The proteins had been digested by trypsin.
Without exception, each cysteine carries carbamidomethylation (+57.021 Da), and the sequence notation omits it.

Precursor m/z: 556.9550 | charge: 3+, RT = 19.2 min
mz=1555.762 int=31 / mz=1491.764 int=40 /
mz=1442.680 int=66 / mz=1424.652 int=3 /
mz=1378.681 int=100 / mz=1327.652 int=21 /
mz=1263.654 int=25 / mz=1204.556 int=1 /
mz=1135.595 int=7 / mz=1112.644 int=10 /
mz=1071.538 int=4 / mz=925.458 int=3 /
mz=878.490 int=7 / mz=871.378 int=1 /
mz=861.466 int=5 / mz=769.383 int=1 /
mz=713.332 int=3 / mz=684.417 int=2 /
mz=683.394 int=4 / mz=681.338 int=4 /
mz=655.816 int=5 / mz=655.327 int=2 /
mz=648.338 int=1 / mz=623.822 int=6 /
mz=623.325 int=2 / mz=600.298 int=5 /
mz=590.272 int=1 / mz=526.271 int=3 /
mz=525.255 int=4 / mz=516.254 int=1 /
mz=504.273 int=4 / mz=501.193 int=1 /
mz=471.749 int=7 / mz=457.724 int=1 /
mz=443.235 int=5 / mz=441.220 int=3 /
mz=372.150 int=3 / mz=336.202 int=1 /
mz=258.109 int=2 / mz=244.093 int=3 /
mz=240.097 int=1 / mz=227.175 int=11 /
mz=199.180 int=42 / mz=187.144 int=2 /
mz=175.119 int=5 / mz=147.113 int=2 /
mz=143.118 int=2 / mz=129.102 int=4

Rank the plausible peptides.
1. ILDQQEPVRM[Oxidation]PGNR | 0.99

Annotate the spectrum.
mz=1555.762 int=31 y13 / mz=1491.764 int=40 y13-64 /
mz=1442.680 int=66 y12 / mz=1424.652 int=3 unknown /
mz=1378.681 int=100 y12-64 / mz=1327.652 int=21 y11 /
mz=1263.654 int=25 y11-64 / mz=1204.556 int=1 unknown /
mz=1135.595 int=7 y10-64 / mz=1112.644 int=10 unknown /
mz=1071.538 int=4 y9 / mz=925.458 int=3 y8-17 /
mz=878.490 int=7 y8-64 / mz=871.378 int=1 unknown /
mz=861.466 int=5 unknown / mz=769.383 int=1 y13-18^2 /
mz=713.332 int=3 y12-17^2 / mz=684.417 int=2 unknown /
mz=683.394 int=4 unknown / mz=681.338 int=4 unknown /
mz=655.816 int=5 y11-17^2 / mz=655.327 int=2 y11-18^2 /
mz=648.338 int=1 unknown / mz=623.822 int=6 unknown /
mz=623.325 int=2 unknown / mz=600.298 int=5 y10^2 /
mz=590.272 int=1 y5 / mz=526.271 int=3 y5-64 /
mz=525.255 int=4 unknown / mz=516.254 int=1 unknown /
mz=504.273 int=4 unknown / mz=501.193 int=1 DQQE internal /
mz=471.749 int=7 y8^2 / mz=457.724 int=1 unknown /
mz=443.235 int=5 y4 / mz=441.220 int=3 unknown /
mz=372.150 int=3 DQQ internal / mz=336.202 int=1 unknown /
mz=258.109 int=2 QE internal / mz=244.093 int=3 DQ internal /
mz=240.097 int=1 QE-18 internal / mz=227.175 int=11 b2 /
mz=199.180 int=42 a2 / mz=187.144 int=2 unknown /
mz=175.119 int=5 y1 / mz=147.113 int=2 unknown /
mz=143.118 int=2 unknown / mz=129.102 int=4 unknown

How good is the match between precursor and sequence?
That is an error of +1.1 ppm, since the calculated m/z is 556.9544.